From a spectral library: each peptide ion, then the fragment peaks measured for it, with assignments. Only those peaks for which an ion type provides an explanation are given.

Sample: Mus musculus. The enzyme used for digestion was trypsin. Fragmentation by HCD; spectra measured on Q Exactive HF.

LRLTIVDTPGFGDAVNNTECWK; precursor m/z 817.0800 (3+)
120.081	100	Imm-F
129.103	39	y1-H2O+
130.087	30	y1-NH3+
147.113	56	y1+
155.082	28	internal PG
159.093	17	Imm-W
436.201	24	y3+
474.200	40	internal PGFGD
597.412	26	b5+
684.374	15	b13-H2O++
696.480	32	b6+
769.338	35	y14++
769.842	47	y14++ M+1
780.346	17	y6+
811.516	83	b7+
894.389	74	y7+
894.552	24	b8-H2O+
912.555	96	b8+
993.444	40	y8+
1064.483	34	y9+
1179.513	22	y10+
1236.534	54	y11+
Assignment confidence: very strong